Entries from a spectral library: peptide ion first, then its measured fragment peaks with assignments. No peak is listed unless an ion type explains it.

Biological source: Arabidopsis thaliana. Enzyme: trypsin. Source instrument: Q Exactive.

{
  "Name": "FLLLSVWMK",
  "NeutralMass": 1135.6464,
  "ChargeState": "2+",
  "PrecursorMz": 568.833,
  "msms": [[84.082, 19, "immonium K-NH3"], [86.097, 100, "immonium L/I"], [104.054, 4, "immonium M"], [120.081, 99, "immonium F"], [129.103, 20, "y1-H2O+"], [130.087, 7, "y1-NH3+"], [147.114, 12, "y1+"], [159.092, 14, "immonium W"], [199.181, 5, "int(LL-CO)"], [201.124, 3, "int(LS)"], [227.176, 4, "int(LL)"], [233.166, 34, "a2+"], [261.161, 14, "b2+"], [278.154, 7, "y2+"], [373.189, 4, "int(SVW)"], [464.235, 9, "y3+"], [650.331, 5, "y5+"], [763.423, 3, "y6+"], [876.513, 3, "y7+"]]
}
Estimated confidence: secure, 99%